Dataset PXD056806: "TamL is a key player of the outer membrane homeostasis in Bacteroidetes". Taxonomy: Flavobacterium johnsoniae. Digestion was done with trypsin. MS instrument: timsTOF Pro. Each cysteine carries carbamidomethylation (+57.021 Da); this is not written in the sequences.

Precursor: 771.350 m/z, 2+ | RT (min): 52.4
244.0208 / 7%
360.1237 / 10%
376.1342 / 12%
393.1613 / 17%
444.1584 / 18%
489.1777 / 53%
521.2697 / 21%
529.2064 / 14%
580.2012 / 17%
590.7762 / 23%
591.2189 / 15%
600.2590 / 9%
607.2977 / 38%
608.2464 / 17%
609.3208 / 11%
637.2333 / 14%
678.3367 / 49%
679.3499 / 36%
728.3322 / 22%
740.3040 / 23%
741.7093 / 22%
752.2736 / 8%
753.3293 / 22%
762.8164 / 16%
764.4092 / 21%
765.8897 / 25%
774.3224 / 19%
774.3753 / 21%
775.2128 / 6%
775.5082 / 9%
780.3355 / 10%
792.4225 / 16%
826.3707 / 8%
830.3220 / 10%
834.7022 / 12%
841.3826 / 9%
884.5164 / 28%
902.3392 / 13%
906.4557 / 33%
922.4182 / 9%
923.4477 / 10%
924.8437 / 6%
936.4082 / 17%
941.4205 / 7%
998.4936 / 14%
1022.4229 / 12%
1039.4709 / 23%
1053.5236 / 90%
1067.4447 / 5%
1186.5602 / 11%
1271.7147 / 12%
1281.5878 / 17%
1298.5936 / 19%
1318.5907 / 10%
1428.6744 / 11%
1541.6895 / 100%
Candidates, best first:
* NENMFDLASGSQTK 90%
Modifications: none | Chemical formula: C63H100N18O25S | Theoretical neutral mass: 1540.6828 Da | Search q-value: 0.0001 | Protein: LysM domain-containing protein (SAMN05444388_103230, A0A1M5KVG6) | Species: Flavobacterium johnsoniae
Annotation: 393.16 (internal NMF); 489.18 (b4); 607.30 (y6); 678.34 (y7); 906.46 (y9); 1022.42 (b9); 1053.52 (y10); 1281.59 (y12-NH3); 1298.59 (y12); 1541.69 (p)